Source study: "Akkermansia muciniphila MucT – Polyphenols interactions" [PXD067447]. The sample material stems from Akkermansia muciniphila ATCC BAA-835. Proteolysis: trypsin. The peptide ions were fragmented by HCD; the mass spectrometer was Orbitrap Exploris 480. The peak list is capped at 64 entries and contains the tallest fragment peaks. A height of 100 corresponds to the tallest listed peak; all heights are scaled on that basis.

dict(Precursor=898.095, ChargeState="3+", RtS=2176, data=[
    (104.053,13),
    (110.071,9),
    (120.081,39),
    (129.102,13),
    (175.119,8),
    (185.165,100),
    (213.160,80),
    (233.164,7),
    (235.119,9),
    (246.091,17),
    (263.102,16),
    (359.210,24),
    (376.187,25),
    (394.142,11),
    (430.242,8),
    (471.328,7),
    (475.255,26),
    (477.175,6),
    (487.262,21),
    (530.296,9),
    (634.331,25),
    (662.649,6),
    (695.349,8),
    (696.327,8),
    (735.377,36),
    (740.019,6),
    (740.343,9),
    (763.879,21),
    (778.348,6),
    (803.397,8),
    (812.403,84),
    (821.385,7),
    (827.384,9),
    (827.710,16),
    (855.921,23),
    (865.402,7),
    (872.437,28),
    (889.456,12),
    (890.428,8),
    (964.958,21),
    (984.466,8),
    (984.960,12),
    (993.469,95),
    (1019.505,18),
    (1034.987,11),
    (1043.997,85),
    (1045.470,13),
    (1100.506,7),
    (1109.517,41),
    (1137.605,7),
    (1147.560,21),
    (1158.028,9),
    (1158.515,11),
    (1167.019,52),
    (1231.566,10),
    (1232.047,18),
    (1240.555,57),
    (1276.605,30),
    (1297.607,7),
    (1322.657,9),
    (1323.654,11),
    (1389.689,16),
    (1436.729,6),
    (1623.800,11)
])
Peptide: VLFDMTGMSSPHLEQFHTFGAPSR
Match confidence: 0.99
PTMs: none; Chemical formula: C120H178N32O35S2; Cleavages seen: 19 of 23; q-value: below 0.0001; From protein: NUDIX hydrolase (Amuc_0278, B2UMR4); Position in protein: 63-86; Taxon: Akkermansia muciniphila; Neutral mass: 2691.263 Da; Residues whose order the peaks leave open: V1-L2, M8-S9, A21-S23
Ions assigned: 175.119 (y_1), 430.242 (y_4), 487.262 (y_5), 634.331 (y_6), 735.377 (y_7), 872.437 (y_8), 1019.505 (y_9), 1147.560 (y_10), 1276.605 (y_11), 1389.689 (y_12), 695.349 (y_12++), 763.879 (y_13++), 1623.800 (y_14), 812.403 (y_14++), 855.921 (y_15++), 964.958 (y_17++), 993.469 (y_18++), 1043.997 (y_19++), 1109.517 (y_20++), 1167.019 (y_21++), 778.348 (y_21+++), 1240.555 (y_22++), 213.160 (b_2), 475.255 (b_4), 803.397 (y_14-H2O++), 890.428 (y_16-H2O++), 984.466 (y_18-H2O++), 984.960 (y_18-NH3++), 1034.987 (y_19-H2O++), 1100.506 (y_20-H2O++), 1158.028 (y_21-H2O++), 1232.047 (y_22-NH3++), 185.165 (a_2), 235.119 (int. PH), 263.102 (int. FD), 376.187 (int. LFD), 394.142 (int. FDM), 104.053 (imm. M), 110.071 (imm. H), 120.081 (imm. F)